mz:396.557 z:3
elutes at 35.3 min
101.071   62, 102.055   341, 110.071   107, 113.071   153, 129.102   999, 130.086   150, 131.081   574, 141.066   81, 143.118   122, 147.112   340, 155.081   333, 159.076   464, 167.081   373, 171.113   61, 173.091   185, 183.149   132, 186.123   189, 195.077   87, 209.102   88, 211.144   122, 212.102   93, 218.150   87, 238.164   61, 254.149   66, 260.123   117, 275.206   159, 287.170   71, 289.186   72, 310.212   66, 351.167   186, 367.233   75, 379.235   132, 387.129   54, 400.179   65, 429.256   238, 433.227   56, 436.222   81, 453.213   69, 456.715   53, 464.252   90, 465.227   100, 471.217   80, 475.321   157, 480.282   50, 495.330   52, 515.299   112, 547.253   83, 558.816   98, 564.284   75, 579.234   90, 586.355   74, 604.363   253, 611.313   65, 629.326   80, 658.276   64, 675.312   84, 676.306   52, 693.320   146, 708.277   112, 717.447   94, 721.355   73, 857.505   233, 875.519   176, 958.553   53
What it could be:
1) GKPLVEQM[Oxidation]AAK [90%]
Calculated mass: 1186.6380 Da | Share of listed intensity explained: 32% | Backbone bonds with an ion: 7 of 10 | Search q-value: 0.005
Fragment ions: 101.071 = imm. Q, 102.055 = imm. E, 129.102 = y1-18, 130.086 = y1-17, 147.112 = y1, 186.123 = b2, 218.150 = y2, 289.186 = y3, 379.235 = b4-17, 436.222 = y4, 495.330 = b5, 547.253 = y5-17, 564.284 = y5, 629.326 = y6-64, 675.312 = y6-18, 693.320 = y6

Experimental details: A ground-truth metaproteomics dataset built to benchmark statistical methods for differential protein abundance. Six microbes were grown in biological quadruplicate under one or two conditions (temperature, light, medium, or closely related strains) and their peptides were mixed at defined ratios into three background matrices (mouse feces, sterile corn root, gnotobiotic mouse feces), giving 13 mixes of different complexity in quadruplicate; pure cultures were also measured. Digestion enzyme: trypsin. Which instrument and fragmentation? Orbitrap Exploris 480 and HCD.